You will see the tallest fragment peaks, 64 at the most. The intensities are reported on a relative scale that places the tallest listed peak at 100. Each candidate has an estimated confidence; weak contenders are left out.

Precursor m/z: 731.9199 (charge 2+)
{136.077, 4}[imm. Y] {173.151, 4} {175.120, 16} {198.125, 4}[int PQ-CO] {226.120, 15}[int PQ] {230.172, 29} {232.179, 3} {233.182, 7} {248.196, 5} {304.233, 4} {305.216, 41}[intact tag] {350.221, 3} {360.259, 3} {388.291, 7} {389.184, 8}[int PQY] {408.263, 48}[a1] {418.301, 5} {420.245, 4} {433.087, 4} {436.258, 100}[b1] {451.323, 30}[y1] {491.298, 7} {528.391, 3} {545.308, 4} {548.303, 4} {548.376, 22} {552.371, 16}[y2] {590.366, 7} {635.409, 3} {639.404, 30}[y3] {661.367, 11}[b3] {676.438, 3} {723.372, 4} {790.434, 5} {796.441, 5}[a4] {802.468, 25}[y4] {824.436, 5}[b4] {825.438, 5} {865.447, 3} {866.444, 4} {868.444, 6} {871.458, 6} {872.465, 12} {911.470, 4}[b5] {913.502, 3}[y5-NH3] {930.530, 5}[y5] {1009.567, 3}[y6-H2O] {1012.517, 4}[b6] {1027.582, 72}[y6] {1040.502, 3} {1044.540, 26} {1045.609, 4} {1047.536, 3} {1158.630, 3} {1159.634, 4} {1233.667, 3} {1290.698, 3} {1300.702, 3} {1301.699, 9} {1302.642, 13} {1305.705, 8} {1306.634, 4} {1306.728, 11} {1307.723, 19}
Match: (tmtpro)-MPQYSTK(tmtpro) 0.99
Elemental formula: C53[13C]14H109N11[15N]4O18S
Calculated mass: 1461.8147 Da
Precursor error: +7.2 ppm
Intensity explained: 58%
Cleavages seen: 6 of 6
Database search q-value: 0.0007
Taxon: Mus musculus
Residues the ladder does not order: none

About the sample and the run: Taxon: Mus musculus. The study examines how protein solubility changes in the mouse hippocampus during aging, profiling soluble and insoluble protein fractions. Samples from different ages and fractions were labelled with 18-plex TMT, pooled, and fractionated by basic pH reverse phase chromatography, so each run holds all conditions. Digestion enzyme: trypsin. Instrument: Orbitrap Exploris 480, HCD.